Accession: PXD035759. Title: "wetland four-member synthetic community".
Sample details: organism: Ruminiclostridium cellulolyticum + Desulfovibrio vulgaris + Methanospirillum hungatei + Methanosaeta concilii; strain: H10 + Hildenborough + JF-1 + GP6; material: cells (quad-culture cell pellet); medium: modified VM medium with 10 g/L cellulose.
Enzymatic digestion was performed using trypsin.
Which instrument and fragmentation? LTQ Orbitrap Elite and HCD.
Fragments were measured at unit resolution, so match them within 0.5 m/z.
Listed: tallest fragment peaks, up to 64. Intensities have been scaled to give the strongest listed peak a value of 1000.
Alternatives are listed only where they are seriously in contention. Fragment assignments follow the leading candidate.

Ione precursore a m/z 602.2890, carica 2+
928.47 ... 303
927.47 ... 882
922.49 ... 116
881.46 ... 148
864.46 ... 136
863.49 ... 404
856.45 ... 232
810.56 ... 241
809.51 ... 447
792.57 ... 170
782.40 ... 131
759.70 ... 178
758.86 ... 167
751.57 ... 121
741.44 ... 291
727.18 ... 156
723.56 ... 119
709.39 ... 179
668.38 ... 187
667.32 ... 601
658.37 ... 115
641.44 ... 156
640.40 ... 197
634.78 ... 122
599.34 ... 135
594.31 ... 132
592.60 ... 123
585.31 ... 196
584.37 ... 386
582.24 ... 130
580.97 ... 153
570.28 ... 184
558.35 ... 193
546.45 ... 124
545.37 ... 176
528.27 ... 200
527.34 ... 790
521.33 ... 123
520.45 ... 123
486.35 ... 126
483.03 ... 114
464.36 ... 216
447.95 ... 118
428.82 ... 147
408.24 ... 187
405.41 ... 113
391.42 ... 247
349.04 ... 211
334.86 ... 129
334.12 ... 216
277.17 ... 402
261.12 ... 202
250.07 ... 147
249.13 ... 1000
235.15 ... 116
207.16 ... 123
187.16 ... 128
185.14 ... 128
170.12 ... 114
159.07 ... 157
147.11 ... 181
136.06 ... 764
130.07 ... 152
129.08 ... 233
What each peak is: 147.11 [y1], 261.12 [y2], 408.24 [y3], 594.31 [y5], 709.39 [y6], 856.45 [y7], 428.82 [y7²⁺], 927.47 [y8], 464.36 [y8²⁺], 277.17 [b2], 129.08 [y1-H2O], 249.13 [a2], 928.47 [y8 iso1]
Putative IDs:
  YLAM(+15.99)DSVFNK (very high, 99%)
Modifications: oxidation on M4
Chemical formula: C54H82N12O17S
Calculated mass: 1202.5642 Da
Error: -0.6 ppm
Share of listed intensity explained: 29%
Backbone bonds with an ion: 7 of 9
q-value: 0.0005
From protein: Uncharacterized protein (Ccel_1475, B8I203)
Position in protein: 263-272
Residues whose order the peaks leave open: Y1-L2, S6-V7